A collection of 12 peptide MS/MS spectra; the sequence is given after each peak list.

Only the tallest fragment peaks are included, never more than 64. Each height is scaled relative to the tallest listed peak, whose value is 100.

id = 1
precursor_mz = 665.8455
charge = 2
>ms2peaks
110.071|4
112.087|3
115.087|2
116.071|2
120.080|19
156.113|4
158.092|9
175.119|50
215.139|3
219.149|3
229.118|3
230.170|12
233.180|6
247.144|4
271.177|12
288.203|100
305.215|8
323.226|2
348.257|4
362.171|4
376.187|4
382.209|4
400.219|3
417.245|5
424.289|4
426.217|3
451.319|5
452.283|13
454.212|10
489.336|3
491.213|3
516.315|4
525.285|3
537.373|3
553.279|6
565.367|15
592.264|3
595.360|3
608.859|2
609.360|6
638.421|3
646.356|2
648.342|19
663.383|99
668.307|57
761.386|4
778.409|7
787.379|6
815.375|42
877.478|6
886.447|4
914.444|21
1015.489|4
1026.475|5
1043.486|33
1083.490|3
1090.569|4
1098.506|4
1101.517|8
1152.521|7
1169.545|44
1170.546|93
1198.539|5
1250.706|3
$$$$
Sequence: [+304.2071]-C[+45.9877]VDFVEIR
Match confidence: 90%
What each peak is: 112.087 (immonium R-NH3), 120.080 (immonium F), 158.092 (y1-NH3), 175.119 (y1), 219.149 (FV-CO internal), 229.118 (VE internal), 247.144 (FV internal), 271.177 (y2-NH3), 288.203 (y2), 305.215 (cleaved tag), 362.171 (VDF internal), 376.187 (FVE internal), 400.219 (y3-NH3), 417.245 (y3), 426.217 (a1), 454.212 (b1), 491.213 (DFVE internal), 516.315 (y4), 525.285 (a2), 553.279 (b2), 646.356 (y5-NH3), 663.383 (y5), 668.307 (b3), 761.386 (y6-NH3), 778.409 (y6), 787.379 (a4), 815.375 (b4), 877.478 (y7), 886.447 (a5), 914.444 (b5), 1015.489 (a6), 1043.486 (b6)

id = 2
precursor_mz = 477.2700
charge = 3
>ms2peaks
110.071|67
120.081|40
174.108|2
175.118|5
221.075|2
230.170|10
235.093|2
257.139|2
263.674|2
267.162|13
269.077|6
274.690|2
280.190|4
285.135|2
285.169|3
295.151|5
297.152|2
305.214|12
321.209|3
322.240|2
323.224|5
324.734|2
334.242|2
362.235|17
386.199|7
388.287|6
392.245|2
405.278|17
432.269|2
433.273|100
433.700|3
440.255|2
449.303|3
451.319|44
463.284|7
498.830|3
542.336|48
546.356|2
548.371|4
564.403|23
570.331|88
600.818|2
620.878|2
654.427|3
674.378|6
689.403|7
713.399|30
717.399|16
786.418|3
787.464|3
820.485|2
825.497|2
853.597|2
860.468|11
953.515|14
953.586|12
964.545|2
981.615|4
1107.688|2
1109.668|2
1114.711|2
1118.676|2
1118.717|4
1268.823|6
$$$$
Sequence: [+304.2071]-GAHFC[+45.9877]LK[+304.2071]
Match confidence: 90%
What each peak is: 110.071 (immonium H), 120.081 (immonium F), 257.139 (HF-CO internal), 285.135 (HF internal), 305.214 (cleaved tag), 334.242 (a1), 362.235 (b1), 405.278 (a2), 433.273 (b2), 433.700 (b5^2), 451.319 (y1), 542.336 (a3), 564.403 (y2), 570.331 (b3), 689.403 (a4), 713.399 (y3), 717.399 (b4), 860.468 (y4)

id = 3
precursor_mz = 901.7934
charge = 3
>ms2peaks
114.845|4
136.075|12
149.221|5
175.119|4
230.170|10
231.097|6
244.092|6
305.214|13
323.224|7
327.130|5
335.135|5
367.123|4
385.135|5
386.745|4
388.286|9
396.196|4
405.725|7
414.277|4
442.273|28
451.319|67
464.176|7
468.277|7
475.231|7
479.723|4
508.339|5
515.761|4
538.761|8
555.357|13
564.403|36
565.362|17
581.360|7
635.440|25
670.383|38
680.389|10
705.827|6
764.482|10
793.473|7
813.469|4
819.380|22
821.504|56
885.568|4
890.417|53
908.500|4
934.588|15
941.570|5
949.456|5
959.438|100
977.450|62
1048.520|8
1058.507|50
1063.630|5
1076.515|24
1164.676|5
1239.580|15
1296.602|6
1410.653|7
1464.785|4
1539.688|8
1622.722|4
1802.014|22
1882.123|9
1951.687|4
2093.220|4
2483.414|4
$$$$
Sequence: [+304.2071]-HIDC[+45.9877]ASVYGNETEIGEALK[+304.2071]
Match confidence: 90%
What each peak is: 136.075 (immonium Y), 231.097 (ET internal), 244.092 (NE internal), 305.214 (cleaved tag), 335.135 (YGN internal), 414.277 (a1), 442.273 (b1), 451.319 (y1), 464.176 (YGNE internal), 538.761 (b7^2), 555.357 (b2), 564.403 (y2), 635.440 (y3), 670.383 (b3), 705.827 (b10^2), 764.482 (y4), 819.380 (b4), 821.504 (y5), 890.417 (b5), 934.588 (y6), 949.456 (a6), 959.438 (b6-H2O), 977.450 (b6), 1048.520 (a7), 1058.507 (b7-H2O), 1063.630 (y7), 1076.515 (b7), 1164.676 (y8), 1239.580 (b8), 1296.602 (b9), 1410.653 (b10), 1464.785 (y11), 1539.688 (b11), 1622.722 (b12-H2O)

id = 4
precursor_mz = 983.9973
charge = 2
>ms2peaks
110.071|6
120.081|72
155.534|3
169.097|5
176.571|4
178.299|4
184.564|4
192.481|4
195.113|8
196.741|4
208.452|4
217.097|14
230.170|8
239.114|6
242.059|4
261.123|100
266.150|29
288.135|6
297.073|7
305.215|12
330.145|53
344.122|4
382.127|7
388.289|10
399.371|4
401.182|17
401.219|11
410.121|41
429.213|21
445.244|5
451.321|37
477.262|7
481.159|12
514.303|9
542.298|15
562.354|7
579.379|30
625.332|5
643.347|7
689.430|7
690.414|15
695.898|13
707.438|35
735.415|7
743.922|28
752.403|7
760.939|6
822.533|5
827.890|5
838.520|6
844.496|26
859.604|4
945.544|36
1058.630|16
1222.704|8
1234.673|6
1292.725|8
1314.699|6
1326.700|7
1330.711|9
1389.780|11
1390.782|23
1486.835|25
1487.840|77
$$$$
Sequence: [+42.0106]-AFC[+45.9877]APPAYLTHQQK[+304.2071]
Match confidence: 90%
What each peak is: 110.071 (immonium H), 120.081 (immonium F), 169.097 (AP internal), 195.113 (PP internal), 239.114 (TH internal), 261.123 (b2), 266.150 (APP internal), 297.073 (FC[+45.9877] internal), 305.215 (cleaved tag), 382.127 (a3), 410.121 (b3), 429.213 (PPAY internal), 445.244 (PAYL internal), 451.321 (y1), 481.159 (b4), 542.298 (PPAYL internal), 562.354 (y2-NH3), 579.379 (y2), 643.347 (PPAYLT internal), 689.430 (y3-H2O), 690.414 (y3-NH3), 707.438 (y3), 735.415 (y10-NH3^2), 743.922 (y10^2), 844.496 (y4), 945.544 (y5), 1058.630 (y6), 1292.725 (y8), 1389.780 (y9), 1486.835 (y10)

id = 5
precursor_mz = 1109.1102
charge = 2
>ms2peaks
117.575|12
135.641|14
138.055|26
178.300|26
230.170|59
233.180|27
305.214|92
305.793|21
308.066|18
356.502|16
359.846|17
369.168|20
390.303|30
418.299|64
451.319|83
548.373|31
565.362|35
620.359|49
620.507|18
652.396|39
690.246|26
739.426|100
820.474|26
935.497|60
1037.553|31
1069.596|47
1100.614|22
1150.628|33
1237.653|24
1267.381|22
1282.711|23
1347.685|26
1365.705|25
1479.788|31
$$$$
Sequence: [TMTpro]-LSDSLDTLSEISSNK[TMTpro]
Match confidence: 99%
What each peak is: 305.214 (cleaved tag), 390.303 (a1), 418.299 (b1), 451.319 (y1), 565.362 (y2), 620.359 (b3), 652.396 (y3), 739.426 (y4), 820.474 (b5), 935.497 (b6), 1282.711 (y9), 1347.685 (b10-H2O), 1365.705 (b10)

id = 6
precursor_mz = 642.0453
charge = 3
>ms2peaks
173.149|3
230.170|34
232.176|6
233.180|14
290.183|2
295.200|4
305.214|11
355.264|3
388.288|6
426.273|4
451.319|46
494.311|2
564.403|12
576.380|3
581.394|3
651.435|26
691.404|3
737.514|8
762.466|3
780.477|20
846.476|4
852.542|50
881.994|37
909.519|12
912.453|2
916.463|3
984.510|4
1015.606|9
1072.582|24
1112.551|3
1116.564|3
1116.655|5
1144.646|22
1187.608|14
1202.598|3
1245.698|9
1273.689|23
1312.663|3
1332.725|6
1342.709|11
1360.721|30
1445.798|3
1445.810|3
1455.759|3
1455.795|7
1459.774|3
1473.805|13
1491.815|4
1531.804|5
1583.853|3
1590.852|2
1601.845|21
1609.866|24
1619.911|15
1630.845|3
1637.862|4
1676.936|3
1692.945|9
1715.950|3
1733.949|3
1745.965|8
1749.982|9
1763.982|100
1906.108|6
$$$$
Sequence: [TMTpro]-K[TMTpro]DYEESIK[TMTpro]
Match confidence: 99%
What each peak is: 305.214 (cleaved tag), 451.319 (y1), 564.403 (y2), 651.435 (y3), 737.514 (b1), 762.466 (y4-H2O), 780.477 (y4), 852.542 (b2), 909.519 (y5), 1015.606 (b3), 1072.582 (y6), 1116.655 (a4), 1144.646 (b4), 1187.608 (y7), 1245.698 (a5), 1273.689 (b5), 1332.725 (a6), 1342.709 (b6-H2O), 1360.721 (b6), 1445.810 (a7), 1455.795 (b7-H2O), 1473.805 (b7)

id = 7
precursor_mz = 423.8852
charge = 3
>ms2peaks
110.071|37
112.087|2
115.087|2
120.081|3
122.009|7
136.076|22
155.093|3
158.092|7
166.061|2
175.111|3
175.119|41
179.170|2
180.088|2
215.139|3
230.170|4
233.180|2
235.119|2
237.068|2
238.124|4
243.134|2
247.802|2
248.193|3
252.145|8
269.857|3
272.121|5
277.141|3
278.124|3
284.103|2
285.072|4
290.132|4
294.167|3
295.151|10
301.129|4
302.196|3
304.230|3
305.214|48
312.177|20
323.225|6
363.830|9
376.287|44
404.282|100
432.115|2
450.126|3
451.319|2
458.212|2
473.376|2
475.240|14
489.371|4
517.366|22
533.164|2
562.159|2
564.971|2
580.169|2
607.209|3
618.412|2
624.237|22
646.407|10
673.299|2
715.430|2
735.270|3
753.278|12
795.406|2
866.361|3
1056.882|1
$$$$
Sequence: [+304.2071]-VLEC[+45.9877]YHR
Match confidence: 90%
What each peak is: 110.071 (immonium H), 112.087 (immonium R-NH3), 136.076 (immonium Y), 158.092 (y1-NH3), 175.119 (y1), 215.139 (LE-CO internal), 238.124 (y3^2), 243.134 (LE internal), 294.167 (y2-H2O), 295.151 (y2-NH3), 301.129 (YH internal), 305.214 (cleaved tag), 312.177 (y2), 376.287 (a1), 404.282 (b1), 450.126 (C[+45.9877]YH internal), 458.212 (y3-NH3), 475.240 (y3), 489.371 (a2), 517.366 (b2), 607.209 (y4-NH3), 618.412 (a3), 624.237 (y4), 646.407 (b3), 735.270 (y5-H2O), 753.278 (y5), 795.406 (b4), 866.361 (y6)

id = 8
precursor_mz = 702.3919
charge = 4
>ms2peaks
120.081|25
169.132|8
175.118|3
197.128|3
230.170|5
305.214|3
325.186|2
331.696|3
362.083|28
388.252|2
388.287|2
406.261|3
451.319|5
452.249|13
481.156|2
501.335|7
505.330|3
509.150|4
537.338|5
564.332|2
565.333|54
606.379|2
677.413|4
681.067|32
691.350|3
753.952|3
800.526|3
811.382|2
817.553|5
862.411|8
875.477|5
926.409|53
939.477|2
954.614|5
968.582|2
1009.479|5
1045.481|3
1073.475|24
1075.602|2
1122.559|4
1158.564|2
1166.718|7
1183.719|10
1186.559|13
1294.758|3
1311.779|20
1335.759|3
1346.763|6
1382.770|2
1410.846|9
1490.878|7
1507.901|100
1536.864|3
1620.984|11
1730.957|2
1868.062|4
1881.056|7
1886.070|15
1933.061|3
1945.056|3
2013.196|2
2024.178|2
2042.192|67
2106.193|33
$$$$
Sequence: [+304.2071]-M[+15.9949]IPC[+45.9877]DFLIPVQTQHPIRK[+304.2071]
Match confidence: 90%
What each peak is: 120.081 (immonium F), 169.132 (PV-CO internal), 197.128 (PV internal), 305.214 (cleaved tag), 325.186 (PVQ internal), 362.083 (PC[+45.9877]D internal), 451.319 (y1), 452.249 (b1), 501.335 (b2-CH4SO), 509.150 (PC[+45.9877]DF internal), 537.338 (a2), 565.333 (b2), 691.350 (PVQTQH internal), 800.526 (y4-NH3), 811.382 (b4), 817.553 (y4), 862.411 (b5-CH4SO), 926.409 (b5), 954.614 (y5), 1009.479 (b6-CH4SO), 1045.481 (a6), 1073.475 (b6), 1122.559 (b7-CH4SO), 1158.564 (a7), 1183.719 (y7), 1186.559 (b7), 1294.758 (y8-NH3), 1311.779 (y8), 1410.846 (y9), 1490.878 (y10-NH3), 1507.901 (y10), 1620.984 (y11)

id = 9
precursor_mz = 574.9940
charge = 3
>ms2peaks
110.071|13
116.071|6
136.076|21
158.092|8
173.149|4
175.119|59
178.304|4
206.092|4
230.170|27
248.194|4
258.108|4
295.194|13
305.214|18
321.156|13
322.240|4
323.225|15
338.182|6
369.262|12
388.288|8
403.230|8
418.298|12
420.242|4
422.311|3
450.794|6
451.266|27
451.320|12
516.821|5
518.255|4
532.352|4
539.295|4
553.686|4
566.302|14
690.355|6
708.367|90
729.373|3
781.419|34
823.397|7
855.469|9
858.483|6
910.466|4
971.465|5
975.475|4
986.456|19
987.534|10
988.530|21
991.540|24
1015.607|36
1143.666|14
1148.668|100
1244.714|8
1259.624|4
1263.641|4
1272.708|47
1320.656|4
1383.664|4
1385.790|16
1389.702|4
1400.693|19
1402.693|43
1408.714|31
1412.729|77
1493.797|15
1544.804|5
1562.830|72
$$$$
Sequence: [TMTpro]-K[TMTpro]YDQELYR
Match confidence: 99%
What each peak is: 136.076 (immonium Y), 158.092 (y1-NH3), 175.119 (y1), 305.214 (cleaved tag), 321.156 (y2-NH3), 338.182 (y2), 369.262 (b1^2), 450.794 (b2^2), 451.266 (y3), 690.355 (y5-H2O), 708.367 (y5), 823.397 (y6), 986.456 (y7), 1015.607 (b3), 1143.666 (b4), 1244.714 (a5), 1272.708 (b5), 1385.790 (b6)

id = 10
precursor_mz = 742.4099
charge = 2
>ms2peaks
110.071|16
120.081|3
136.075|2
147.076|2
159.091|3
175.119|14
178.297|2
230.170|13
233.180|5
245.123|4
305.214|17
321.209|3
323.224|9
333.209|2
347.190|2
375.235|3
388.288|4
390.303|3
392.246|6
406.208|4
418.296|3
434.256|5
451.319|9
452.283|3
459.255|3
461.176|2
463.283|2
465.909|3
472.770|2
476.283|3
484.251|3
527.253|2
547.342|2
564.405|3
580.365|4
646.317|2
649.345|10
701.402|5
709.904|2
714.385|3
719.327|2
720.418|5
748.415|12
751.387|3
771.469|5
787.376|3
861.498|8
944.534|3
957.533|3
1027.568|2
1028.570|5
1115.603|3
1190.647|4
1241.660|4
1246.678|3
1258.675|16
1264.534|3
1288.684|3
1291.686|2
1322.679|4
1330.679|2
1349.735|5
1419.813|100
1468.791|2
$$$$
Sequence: [TMTpro]-SAGEVLM[Oxidation]TISR
Match confidence: 99%
What each peak is: 175.119 (y1), 245.123 (y2-NH3), 305.214 (cleaved tag), 375.235 (y3), 392.246 (b1), 459.255 (y4-NH3), 463.283 (b2), 476.283 (y4), 649.345 (b4), 720.418 (a5), 748.415 (b5), 771.469 (y7-CH4SO), 861.498 (b6), 944.534 (b7-CH4SO), 957.533 (y9-CH4SO), 1028.570 (y10-CH4SO), 1291.686 (b10-H2O)

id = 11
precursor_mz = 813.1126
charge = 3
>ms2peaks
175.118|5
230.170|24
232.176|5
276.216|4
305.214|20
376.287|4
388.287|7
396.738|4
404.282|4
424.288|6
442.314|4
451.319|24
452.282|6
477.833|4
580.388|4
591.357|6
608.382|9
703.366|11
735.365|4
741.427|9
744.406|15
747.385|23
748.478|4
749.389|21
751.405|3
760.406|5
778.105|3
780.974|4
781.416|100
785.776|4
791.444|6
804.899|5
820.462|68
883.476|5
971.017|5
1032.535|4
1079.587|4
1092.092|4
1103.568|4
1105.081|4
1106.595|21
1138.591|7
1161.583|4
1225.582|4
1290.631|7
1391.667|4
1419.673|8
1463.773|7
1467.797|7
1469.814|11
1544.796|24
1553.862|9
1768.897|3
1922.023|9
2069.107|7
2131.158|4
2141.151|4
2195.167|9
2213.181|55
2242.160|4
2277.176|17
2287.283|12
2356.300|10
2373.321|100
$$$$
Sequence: [TMTpro]-FRPDM[Oxidation]EEEEAK[TMTpro]K[TMTpro]
Match confidence: 99%
What each peak is: 305.214 (cleaved tag), 424.288 (a1), 442.314 (y2^2), 451.319 (y1), 452.282 (b1), 477.833 (y3^2), 580.388 (a2), 591.357 (b2-NH3), 608.382 (b2), 820.462 (b4), 1032.535 (b6-CH4SO), 1161.583 (b7-CH4SO), 1225.582 (b7), 1290.631 (b8-CH4SO), 1419.673 (b9-CH4SO), 1553.862 (y8-CH4SO)

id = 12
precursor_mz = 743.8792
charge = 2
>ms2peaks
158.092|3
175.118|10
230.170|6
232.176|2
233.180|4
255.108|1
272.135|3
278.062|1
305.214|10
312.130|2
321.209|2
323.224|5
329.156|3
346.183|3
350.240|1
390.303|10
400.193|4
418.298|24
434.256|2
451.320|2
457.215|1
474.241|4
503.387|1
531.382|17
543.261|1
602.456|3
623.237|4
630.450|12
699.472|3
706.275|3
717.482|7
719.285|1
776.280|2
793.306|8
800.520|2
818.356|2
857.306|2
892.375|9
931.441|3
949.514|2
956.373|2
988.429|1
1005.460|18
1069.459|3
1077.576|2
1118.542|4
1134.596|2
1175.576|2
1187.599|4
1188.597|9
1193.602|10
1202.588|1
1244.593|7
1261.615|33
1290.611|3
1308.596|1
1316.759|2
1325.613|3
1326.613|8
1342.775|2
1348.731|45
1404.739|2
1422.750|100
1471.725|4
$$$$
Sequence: [+304.2071]-LLVSM[+15.9949]C[+45.9877]QGNR
Match confidence: 90%
What each peak is: 158.092 (y1-NH3), 175.118 (y1), 272.135 (y2-NH3), 305.214 (cleaved tag), 329.156 (y3-NH3), 346.183 (y3), 390.303 (a1), 418.298 (b1), 457.215 (y4-NH3), 474.241 (y4), 503.387 (a2), 531.382 (b2), 602.456 (a3), 623.237 (y5), 630.450 (b3), 699.472 (b4-H2O), 706.275 (y6-CH4SO), 717.482 (b4), 793.306 (y7-CH4SO), 800.520 (b5-CH4SO), 857.306 (y7), 892.375 (y8-CH4SO), 949.514 (b6-CH4SO), 956.373 (y8), 1005.460 (y9-CH4SO), 1069.459 (y9), 1077.576 (b7-CH4SO), 1134.596 (b8-CH4SO)

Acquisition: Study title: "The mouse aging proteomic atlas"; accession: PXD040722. The sample under study is from Mus musculus. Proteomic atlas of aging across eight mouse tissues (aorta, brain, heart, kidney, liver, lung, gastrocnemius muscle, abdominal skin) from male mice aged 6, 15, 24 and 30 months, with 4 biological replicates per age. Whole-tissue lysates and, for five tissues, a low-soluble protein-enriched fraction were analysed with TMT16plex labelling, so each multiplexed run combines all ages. Digestion of the proteins employed trypsin. Measurements were performed with Orbitrap Fusion Lumos as the instrument.